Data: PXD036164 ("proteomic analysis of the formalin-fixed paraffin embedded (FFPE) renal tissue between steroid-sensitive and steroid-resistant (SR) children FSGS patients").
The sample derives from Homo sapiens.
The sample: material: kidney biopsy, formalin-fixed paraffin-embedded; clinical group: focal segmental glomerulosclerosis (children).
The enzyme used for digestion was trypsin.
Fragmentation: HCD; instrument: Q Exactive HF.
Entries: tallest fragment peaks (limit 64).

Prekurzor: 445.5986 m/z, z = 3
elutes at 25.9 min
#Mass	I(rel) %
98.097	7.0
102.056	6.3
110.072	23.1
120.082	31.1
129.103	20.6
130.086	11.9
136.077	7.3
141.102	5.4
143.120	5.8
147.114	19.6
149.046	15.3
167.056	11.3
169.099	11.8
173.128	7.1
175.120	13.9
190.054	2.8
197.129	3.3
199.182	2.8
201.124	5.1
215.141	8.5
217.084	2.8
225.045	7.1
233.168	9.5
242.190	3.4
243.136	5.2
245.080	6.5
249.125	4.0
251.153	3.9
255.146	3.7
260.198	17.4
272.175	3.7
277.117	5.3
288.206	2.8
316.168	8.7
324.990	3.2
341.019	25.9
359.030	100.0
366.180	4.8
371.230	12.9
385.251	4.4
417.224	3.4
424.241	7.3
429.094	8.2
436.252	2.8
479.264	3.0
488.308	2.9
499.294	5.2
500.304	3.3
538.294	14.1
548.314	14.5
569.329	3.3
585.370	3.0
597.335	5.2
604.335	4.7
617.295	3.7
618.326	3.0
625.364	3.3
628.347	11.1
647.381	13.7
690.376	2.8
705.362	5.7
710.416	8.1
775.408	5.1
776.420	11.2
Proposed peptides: not identified